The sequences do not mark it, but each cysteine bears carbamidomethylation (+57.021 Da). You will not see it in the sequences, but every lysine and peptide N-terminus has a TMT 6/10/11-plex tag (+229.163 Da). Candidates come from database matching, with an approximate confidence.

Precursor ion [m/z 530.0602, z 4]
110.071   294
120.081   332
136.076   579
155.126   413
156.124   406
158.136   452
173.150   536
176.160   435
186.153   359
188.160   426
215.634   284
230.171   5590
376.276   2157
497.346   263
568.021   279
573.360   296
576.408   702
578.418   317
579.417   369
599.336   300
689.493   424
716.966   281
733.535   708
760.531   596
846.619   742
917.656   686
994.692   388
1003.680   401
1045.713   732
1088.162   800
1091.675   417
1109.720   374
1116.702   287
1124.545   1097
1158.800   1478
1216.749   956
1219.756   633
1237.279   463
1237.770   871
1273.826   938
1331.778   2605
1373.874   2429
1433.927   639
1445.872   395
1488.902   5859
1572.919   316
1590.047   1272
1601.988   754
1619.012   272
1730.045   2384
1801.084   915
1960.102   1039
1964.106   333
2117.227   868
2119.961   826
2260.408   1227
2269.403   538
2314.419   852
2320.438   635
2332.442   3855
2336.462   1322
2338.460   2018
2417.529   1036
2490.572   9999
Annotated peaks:
376.276 → y1
733.535 → y2
846.619 → y3
497.346 → y4++
1124.545 → b7
1219.756 → y6-H2O
599.336 → b3-NH3
2117.227 → precursor
120.081 → imm F
136.076 → imm Y
230.171 → tag ion
Peptide matches:
#1 RETYTEDFIKK (prob. 0.90)
Molecular formula: C88[13C]12H160N19[15N]3O27 | Matched intensity: 19% | Bond coverage: 4 of 10 | Protein: Small ribosomal subunit protein uS9m (MRPS9, P82933) | Position in protein: 66-76

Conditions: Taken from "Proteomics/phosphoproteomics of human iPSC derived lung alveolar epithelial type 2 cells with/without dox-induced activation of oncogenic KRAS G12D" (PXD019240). The specimen is from Homo sapiens. Sample conditions: strain: iPSC line with NKX2-1 GFP and SFTPC tdTomato reporters; material: iPSC-derived alveolar epithelial type 2 cells; genotype: doxycycline-inducible KRAS G12D in AAVS1; extract: whole proteome; tmt mix: doxycycline vs vehicle. enzyme=trypsin. Measured on Q Exactive HF-X. Multiply charged fragments may be listed at their singly charged m/z, since the data were charge-deconvoluted.